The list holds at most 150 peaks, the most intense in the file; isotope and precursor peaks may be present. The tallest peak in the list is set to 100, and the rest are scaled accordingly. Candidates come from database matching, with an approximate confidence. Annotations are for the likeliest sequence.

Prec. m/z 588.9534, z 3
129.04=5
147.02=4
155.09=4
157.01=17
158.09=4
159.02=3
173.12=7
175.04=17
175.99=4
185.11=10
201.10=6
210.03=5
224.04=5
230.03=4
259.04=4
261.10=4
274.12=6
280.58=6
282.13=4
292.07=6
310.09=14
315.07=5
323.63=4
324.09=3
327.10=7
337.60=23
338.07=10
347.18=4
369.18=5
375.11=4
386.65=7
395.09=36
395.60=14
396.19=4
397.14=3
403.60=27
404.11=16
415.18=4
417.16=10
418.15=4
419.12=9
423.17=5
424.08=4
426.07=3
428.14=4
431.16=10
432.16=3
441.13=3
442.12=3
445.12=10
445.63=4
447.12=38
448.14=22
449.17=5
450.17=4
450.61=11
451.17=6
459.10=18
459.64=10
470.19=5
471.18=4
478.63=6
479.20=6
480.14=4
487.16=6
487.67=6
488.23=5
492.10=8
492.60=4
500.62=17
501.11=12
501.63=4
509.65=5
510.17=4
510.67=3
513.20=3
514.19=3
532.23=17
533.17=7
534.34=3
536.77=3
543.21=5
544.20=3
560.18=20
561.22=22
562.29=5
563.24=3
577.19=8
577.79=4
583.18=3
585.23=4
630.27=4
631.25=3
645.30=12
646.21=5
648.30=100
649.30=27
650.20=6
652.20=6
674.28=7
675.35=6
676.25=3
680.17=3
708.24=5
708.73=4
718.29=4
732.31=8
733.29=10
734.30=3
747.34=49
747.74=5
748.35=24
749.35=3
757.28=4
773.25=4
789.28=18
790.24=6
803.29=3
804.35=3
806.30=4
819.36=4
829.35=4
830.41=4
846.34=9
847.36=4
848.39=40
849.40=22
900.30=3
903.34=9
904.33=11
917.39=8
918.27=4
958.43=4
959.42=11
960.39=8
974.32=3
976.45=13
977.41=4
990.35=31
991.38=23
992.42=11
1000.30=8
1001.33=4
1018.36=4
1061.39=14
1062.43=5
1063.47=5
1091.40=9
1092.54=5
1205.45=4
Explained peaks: 175.04: y1; 274.12: y2; 448.14: y3; 561.22: y4; 648.30: y5; 747.34: y6; 848.39: y7; 976.45: y8; 1091.40: y9; 1205.45: y10; 310.09: b3; 447.12: b4; 560.18: b5; 674.28: b6; 337.60: b6(2+); 789.28: b7; 395.09: b7(2+); 917.39: b8; 459.10: b8(2+); 1018.36: b9; 157.01: y1-H2O; 431.16: y3-NH3; 630.27: y5-H2O; 959.42: y8-NH3; 292.07: b3-H2O; 500.62: b9-H2O(2+); 419.12: a4; 532.23: a5; 450.61: b8-NH3(2+) or b8-H2O(2+); 432.16: y3-NH3+i; 449.17: y3+i; 562.29: y4+i; 649.30: y5+i; 790.24: b7+i; 849.40: y7+i; 918.27: b8+i; 960.39: y8-NH3+i; 977.41: y8+i; 1092.54: y9+i
What it could be:
  HGDHLNDQTVSLC[Propionamide]VR | 75%
Precursor neutral mass: 1763.838 Da

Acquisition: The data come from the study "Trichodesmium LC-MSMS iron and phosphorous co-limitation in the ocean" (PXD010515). The sample was sourced from Trichodesmium erythraeum IMS101. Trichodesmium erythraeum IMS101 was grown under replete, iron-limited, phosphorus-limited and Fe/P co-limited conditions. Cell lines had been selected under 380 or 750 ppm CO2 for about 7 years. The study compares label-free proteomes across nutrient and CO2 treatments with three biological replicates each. The proteins were cleaved with trypsin. MS/MS acquired on Orbitrap Fusion. Fragments were measured at unit resolution, so match them within 0.5 m/z.